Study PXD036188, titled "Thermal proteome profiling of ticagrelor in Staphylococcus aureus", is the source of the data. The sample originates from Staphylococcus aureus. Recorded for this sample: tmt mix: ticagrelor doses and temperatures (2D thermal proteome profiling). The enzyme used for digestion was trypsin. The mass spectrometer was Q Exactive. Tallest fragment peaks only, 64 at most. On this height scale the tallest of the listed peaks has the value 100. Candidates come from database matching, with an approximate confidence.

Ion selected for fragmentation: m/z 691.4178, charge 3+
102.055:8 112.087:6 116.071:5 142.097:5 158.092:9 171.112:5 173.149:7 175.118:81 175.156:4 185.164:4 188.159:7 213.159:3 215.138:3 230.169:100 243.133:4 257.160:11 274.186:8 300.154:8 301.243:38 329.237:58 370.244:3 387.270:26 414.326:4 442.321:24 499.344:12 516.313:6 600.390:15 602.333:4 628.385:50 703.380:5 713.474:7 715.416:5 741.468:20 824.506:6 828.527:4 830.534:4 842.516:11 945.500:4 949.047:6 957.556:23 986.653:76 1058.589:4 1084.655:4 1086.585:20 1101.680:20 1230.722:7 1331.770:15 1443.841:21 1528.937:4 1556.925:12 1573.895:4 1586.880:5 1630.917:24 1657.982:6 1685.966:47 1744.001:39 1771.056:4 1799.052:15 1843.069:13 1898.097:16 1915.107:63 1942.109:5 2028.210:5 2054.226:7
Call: (+229.16)-VLGEITEDK(+229.16)LEIVR - 99%
Elemental formula: C87[13C]8H164N20[15N]2O28; Share of listed intensity explained: 82%; Bonds covered: 13 of 13; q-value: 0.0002; Protein: GMP synthase [glutamine-hydrolyzing] (guaA, P64296); Protein positions: 400-413; Taxon: Staphylococcus aureus; Observed mass: 2071.232 Da; Residues whose order the peaks leave open: none
Matched peaks: y1 175.118, y2 274.186, y3 387.270, y4 516.313, y6 986.653, y7 1101.680, y8 1230.722, y9 1331.770, y11 1573.895, y12 1630.917, y13 1744.001, b1 329.237, b2 442.321, b3 499.344, b4 628.385, b5 741.468, b6 842.516, b8 1086.585, b9 1443.841, b10 1556.925, b11 1685.966, b12 1799.052, y1-NH3 158.092, y2-NH3 257.160, y3-NH3 370.244, y7-NH3 1084.655, b6-H2O 824.506, a1 301.243, a2 414.326, a4 600.390, a5 713.474, a8 1058.589, a10 1528.937, a11 1657.982, a12 1771.056, internal LG 171.112, internal IV-CO 185.164, internal IV 213.159, internal IT 215.138, internal EI 243.133, internal LGE 300.154, internal EDK(+229.16) 602.333, internal TEDK(+229.16) 703.380, internal EDK(+229.16)L 715.416, immonium E 102.055, immonium R-NH3 112.087, tag ion 230.169